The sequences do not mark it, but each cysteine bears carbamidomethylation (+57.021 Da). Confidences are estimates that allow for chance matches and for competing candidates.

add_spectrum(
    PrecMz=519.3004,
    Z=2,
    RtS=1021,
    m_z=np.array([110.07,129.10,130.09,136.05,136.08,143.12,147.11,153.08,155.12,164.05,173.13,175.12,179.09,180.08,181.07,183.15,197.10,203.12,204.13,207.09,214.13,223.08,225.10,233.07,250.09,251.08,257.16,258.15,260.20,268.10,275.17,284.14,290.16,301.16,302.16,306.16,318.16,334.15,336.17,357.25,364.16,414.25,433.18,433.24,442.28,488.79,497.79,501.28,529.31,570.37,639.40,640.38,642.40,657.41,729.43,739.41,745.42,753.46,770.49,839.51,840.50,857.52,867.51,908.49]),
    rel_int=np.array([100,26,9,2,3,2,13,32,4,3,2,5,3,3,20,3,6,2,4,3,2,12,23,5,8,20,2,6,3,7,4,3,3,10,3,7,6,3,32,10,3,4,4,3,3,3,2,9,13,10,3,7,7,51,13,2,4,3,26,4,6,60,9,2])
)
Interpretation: [Carbamyl]-HSLSGRPLK (99%)
Intensity explained: 63%; Source protein: Heterogeneous nuclear ribonucleoprotein M (HNRNPM, P52272); Position in protein: 135-143; Protein's organism: Homo sapiens; Residues the ladder does not order: G5-R6
Peaks accounted for: 147.11 (y1), 260.20 (y2), 357.25 (y3), 570.37 (y5), 657.41 (y6), 770.49 (y7), 857.52 (y8), 181.07 (b1), 268.10 (b2), 129.10 (y1-18), 130.09 (y1-17), 639.40 (y6-18), 640.38 (y6-17), 753.46 (y7-17), 839.51 (y8-18), 840.50 (y8-17), 250.09 (b2-18), 153.08 (a1), 214.13 (GR internal), 258.15 (LSG internal), 301.16 (SGR internal), 414.25 (LSGR internal), 110.07 (immonium H)

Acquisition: The sample material stems from Homo sapiens. Recorded for this sample: clinical group: histologically normal; time: adult; material: CD4+ T cells; extract: basic reversed-phase peptide fractionation; method: basic reversed-phase fractionation, LTQ Orbitrap Velos; fraction: 18. The protease here was trypsin. The peptide ions were fragmented by HCD.